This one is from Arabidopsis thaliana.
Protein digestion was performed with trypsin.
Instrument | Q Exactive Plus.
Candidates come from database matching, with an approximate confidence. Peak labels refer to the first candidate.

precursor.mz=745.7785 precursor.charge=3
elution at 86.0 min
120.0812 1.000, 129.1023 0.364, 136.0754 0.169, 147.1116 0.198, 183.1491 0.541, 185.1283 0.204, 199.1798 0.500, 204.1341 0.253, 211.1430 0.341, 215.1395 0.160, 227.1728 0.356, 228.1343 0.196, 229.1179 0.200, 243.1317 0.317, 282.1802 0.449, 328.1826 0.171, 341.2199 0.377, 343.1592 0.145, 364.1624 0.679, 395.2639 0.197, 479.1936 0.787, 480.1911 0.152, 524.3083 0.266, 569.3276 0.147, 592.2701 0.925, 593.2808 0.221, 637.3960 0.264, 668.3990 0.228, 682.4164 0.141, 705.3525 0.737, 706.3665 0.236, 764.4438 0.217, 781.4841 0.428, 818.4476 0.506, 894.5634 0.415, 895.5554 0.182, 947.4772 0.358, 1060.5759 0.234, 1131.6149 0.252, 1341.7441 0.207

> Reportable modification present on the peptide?
Yes, the peptide has carbamidomethylation on C18.

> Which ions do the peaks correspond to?
147.1116 -> y1 | 204.1341 -> y2 | 364.1624 -> y3 | 479.1936 -> y4 | 592.2701 -> y5 | 705.3525 -> y6 | 818.4476 -> y7 | 947.4772 -> y8 | 1060.5759 -> y9 | 1131.6149 -> y10 | 1341.7441 -> y12 | 227.1728 -> b2 | 341.2199 -> b3 | 569.3276 -> b5 | 682.4164 -> b6 | 781.4841 -> b7 | 894.5634 -> b8 | 129.1023 -> y1-H2O | 764.4438 -> b7-NH3 | 199.1798 -> a2 | 183.1491 -> internal LP-CO | 185.1283 -> internal IA | 211.1430 -> internal LP | 215.1395 -> internal LE-CO | 228.1343 -> internal LN | 229.1179 -> internal ID | 243.1317 -> internal LE | 282.1802 -> internal PIA | 343.1592 -> internal NID | 395.2639 -> internal LPIA | 524.3083 -> internal PIALE | 637.3960 -> internal PIALEL

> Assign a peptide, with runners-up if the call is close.
LLNIDLVLPIALELLLDC(+57.02)GK 99%

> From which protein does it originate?
Cell wall-plasma membrane linker protein (CWLP, A0A1I9LSA3), residues 322 to 341 (shared; other genes: 3).

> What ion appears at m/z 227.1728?
The peak at m/z 227.1728 is b2: the first 2 residues (LL), charge 1+.

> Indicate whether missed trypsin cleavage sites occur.
No.

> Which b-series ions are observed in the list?
b2, b3, b5, b6, b7 and b8.